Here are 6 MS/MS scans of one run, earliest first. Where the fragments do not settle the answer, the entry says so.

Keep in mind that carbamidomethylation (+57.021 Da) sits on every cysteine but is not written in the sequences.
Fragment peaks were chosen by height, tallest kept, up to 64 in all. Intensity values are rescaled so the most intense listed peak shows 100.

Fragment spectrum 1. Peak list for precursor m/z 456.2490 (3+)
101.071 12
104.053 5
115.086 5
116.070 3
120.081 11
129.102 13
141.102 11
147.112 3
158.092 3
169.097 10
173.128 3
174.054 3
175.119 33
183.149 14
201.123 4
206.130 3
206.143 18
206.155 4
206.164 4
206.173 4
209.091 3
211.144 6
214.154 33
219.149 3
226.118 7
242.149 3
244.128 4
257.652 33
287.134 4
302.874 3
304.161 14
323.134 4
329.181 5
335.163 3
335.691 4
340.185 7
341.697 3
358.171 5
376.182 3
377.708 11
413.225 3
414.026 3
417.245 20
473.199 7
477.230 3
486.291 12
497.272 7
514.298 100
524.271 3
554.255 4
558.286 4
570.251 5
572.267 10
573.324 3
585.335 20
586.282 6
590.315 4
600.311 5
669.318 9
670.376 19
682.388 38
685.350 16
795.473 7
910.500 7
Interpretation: VN[Deamidated]NKDLPAPIER
Confidence: 60%
Lower-ranked matches: VNN[Deamidated]KDLPAPIER (prob. 35%)
Precursor neutral mass: 1365.725 Da
Matched peaks, taking the likeliest candidate: 141.102 [int. PA-CO]; 158.092 [y_1-NH3+]; 169.097 [int. PA]; 175.119 [y_1+]; 183.149 [int. LP-CO]; 211.144 [int. LP]; 244.128 [int. KD]; 257.652 [y_4++]; 287.134 [y_2-NH3+]; 304.161 [y_2+]; 340.185 [int. PIE]; 341.697 [y_6++]; 358.171 [int. N[Deamidated]NK]; 417.245 [y_3+]; 473.199 [int. N[Deamidated]NKD]; 497.272 [y_4-NH3+]; 514.298 [y_4+]; 554.255 [b_5-H2O+]; 572.267 [b_5+]; 585.335 [y_5+]; 682.388 [y_6+]; 685.350 [b_6+]; 795.473 [y_7+]; 910.500 [y_8+]

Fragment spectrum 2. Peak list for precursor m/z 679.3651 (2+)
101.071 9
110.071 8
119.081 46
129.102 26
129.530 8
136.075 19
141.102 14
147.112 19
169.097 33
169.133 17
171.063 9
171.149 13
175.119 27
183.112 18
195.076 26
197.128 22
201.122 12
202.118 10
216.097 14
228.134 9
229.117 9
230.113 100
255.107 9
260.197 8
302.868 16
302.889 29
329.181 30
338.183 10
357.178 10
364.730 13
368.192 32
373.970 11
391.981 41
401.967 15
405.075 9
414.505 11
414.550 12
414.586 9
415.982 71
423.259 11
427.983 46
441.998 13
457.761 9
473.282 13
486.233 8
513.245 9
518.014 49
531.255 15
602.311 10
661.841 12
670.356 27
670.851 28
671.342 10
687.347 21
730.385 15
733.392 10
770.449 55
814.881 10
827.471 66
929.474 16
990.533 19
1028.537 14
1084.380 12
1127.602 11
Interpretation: [Delta:H(2)C(2)]-LGGNYGPTVAVQR
Confidence: 80%
Lower-ranked matches: other (prob. 20%)
Precursor neutral mass: 1356.716 Da
Matched peaks: 101.071 [imm(Q)]; 136.075 [imm(Y)]; 169.133 [a_2+]; 175.119 [y_1+]; 197.128 [b_2+]; 368.192 [b_4+]; 473.282 [y_4+]; 513.245 [b_5-H2O+]; 531.255 [b_5+]; 670.356 [prec-H2O++]; 670.851 [prec-NH3++]; 770.449 [y_7+]; 827.471 [y_8+]; 990.533 [y_9+]

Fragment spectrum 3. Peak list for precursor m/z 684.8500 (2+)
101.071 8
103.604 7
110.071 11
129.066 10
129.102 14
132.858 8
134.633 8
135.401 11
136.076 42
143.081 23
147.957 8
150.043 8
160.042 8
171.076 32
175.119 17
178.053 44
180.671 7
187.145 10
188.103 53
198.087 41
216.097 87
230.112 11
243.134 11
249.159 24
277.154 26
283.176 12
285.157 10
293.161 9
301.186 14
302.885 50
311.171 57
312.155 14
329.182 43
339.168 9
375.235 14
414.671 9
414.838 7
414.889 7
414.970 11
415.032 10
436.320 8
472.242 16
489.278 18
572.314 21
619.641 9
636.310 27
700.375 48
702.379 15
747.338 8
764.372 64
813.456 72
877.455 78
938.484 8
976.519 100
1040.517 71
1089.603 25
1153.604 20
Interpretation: NTLYP[Oxidation]QM[Oxidation]SKVR
Confidence: 35%
Lower-ranked matches: other (prob. 65%)
Precursor neutral mass: 1367.685 Da
Matched peaks: 101.071 [imm(Q)]; 136.076 [imm(Y)]; 175.119 [y_1+]; 188.103 [a_2+]; 198.087 [b_2-H2O+]; 216.097 [b_2+]; 301.186 [a_3+]; 311.171 [b_3-H2O+]; 312.155 [b_3-NH3+]; 329.182 [b_3+]; 813.456 [y_7-CH4SO+]; 877.455 [y_7+]; 976.519 [y_8-CH4SO+]; 1040.517 [y_8+]; 1089.603 [y_9-CH4SO+]; 1153.604 [y_9+]

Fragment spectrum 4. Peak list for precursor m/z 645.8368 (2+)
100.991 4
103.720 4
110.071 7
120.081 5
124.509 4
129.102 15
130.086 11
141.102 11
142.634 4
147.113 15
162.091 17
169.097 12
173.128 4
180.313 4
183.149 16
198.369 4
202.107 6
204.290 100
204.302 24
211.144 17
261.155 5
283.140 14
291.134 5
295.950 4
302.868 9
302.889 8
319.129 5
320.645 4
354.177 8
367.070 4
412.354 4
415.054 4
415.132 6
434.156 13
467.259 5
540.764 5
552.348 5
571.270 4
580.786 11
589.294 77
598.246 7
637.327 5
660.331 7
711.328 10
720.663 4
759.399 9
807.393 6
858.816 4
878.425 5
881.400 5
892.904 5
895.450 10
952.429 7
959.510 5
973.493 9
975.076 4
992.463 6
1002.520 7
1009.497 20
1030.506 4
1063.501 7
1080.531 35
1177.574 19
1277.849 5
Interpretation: LPANALLGEENK plus a sodium ion in place of a proton (+21.982 Da), site not determined
Confidence: 90%
Precursor neutral mass: 1289.659 Da
Matched peaks: 129.102 [y_1-H2O+]; 130.086 [y_1-NH3+]; 141.102 [int. PA-CO]; 147.113 [y_1+]; 169.097 [int. PA]; 183.149 [a_2+]; 211.144 [b_2+]; 261.155 [y_2+]; 283.140 [int. PAN]; 354.177 [int. PANA]; 467.259 [b_5+]; 540.764 [y_10++]; 580.786 [y_11-NH3++]; 589.294 [y_11++]; 598.246 [y_5+]; 637.327 [prec-NH3++]; 711.328 [y_6+]; 807.393 [y_7-NH3+]; 878.425 [y_8-NH3+]; 895.450 [y_8+]; 992.463 [y_9-NH3+]; 1002.520 [a_10+]; 1009.497 [y_9+]; 1030.506 [b_10+]; 1063.501 [y_10-NH3+]; 1080.531 [y_10+]; 1177.574 [y_11+]

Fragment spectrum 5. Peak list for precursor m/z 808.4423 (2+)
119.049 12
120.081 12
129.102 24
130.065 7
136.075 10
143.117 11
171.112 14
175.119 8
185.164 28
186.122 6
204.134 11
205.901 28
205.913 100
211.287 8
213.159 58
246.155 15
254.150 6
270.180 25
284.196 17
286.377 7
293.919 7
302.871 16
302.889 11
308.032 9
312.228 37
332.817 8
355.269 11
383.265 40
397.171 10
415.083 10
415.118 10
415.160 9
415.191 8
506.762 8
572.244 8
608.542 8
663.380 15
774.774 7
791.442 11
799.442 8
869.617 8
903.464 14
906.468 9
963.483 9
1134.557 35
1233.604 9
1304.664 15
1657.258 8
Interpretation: VLVAVGNGN[Deamidated]GAAGFAIGK
Confidence: 98%
PTMs: deamidation on N9
Monoisotopic mass: 1614.8730 Da
Precursor neutral mass: 1614.870 Da
Order not shown by the fragments: V1-L2, G6-N7, G10-A11, A12-I16, G17-K18
Matched peaks: 120.081 [imm(F)]; 129.102 [y_1-H2O+]; 185.164 [a_2+]; 186.122 [y_2-H2O+]; 204.134 [y_2+]; 213.159 [b_2+]; 270.180 [int. VAV]; 284.196 [int. LVA]; 312.228 [b_3+]; 355.269 [a_4+]; 383.265 [b_4+]; 663.380 [y_7+]; 791.442 [y_9+]; 799.442 [prec-H2O++]; 906.468 [y_10+]; 963.483 [y_11+]; 1134.557 [y_13+]; 1304.664 [y_15+]

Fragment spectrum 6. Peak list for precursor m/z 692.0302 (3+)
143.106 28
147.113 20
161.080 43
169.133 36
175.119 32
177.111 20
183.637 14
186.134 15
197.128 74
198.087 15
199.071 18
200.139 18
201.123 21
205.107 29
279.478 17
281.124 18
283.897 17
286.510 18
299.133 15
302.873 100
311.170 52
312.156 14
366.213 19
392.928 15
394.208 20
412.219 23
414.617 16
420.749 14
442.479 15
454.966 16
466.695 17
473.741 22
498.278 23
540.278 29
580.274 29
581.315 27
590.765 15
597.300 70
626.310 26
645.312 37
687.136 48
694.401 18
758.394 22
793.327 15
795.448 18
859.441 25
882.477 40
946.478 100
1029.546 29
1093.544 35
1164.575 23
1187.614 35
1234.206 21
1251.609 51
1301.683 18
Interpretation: [Delta:H(2)C(2)]-LGNTQGIISAFSTIM[Oxidation]SVHR
Confidence: 90%
PTMs: an acetaldehyde adduct on the N-terminus and oxidation on M15
Monoisotopic mass: 2073.0677 Da
Precursor neutral mass: 2073.069 Da
Order not shown by the fragments: L1-G2, S16-H18
Matched peaks: 169.133 [a_2+]; 175.119 [y_1+]; 197.128 [b_2+]; 201.123 [int. IS]; 311.170 [b_3+]; 394.208 [b_4-H2O+]; 412.219 [b_4+]; 473.741 [y_8++]; 498.278 [y_4+]; 540.278 [b_5+]; 580.274 [b_6-NH3+]; 581.315 [y_5-CH4SO+]; 597.300 [b_6+]; 626.310 [y_11++]; 645.312 [y_5+]; 694.401 [y_6-CH4SO+]; 758.394 [y_6+]; 795.448 [y_7-CH4SO+]; 859.441 [y_7+]; 882.477 [y_8-CH4SO+]; 946.478 [y_8+]; 1029.546 [y_9-CH4SO+]; 1093.544 [y_9+]; 1164.575 [y_10+]; 1187.614 [y_11-CH4SO+]; 1251.609 [y_11+]

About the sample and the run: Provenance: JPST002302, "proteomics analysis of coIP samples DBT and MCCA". Sample organism: Mus musculus. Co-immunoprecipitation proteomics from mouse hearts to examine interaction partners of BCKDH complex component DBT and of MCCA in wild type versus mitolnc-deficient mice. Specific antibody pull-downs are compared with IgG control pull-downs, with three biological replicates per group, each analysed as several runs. Conditions of this sample: genotype: wild type; treatment: IgG control pull-down. Digestion enzyme: trypsin. Spectra were recorded on Q Exactive using HCD fragmentation.